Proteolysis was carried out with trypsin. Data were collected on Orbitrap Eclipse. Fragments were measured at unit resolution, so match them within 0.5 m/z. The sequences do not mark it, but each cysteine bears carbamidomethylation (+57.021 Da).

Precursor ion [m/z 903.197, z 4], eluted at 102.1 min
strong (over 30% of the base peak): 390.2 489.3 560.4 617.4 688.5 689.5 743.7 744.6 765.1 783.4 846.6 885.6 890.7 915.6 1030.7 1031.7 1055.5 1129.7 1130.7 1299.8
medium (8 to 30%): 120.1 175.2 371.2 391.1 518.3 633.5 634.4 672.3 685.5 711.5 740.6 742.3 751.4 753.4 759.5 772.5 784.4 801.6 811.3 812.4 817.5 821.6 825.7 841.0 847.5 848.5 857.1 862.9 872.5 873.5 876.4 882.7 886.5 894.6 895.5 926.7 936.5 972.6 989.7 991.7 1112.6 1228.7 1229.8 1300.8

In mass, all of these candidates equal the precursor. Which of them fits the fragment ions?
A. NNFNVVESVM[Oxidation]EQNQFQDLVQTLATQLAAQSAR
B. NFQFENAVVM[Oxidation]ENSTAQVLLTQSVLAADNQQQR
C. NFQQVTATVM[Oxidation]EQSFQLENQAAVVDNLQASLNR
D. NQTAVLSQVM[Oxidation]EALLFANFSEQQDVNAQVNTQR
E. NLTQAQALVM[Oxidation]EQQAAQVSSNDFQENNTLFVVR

C

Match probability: 0.99
Ion assignments: y1 (175.2); y4 (489.3); y5 (560.4); y6 (688.5); y7 (801.6); y8 (915.6); y9 (1030.7); y10 (1129.7); y11 (1228.7); y12 (1299.8); b3 (390.2); b4 (518.3); b5 (617.4); b8 (890.7); b9 (989.7); b11 2+ (633.5); y10-NH3 (1112.6); b7-NH3 (772.5); b8-H2O (872.5); b9-NH3 (972.6); Imm-F (120.1); y6 isotope (689.5); y9 isotope (1031.7); y10 isotope (1130.7); y12 isotope (1300.8)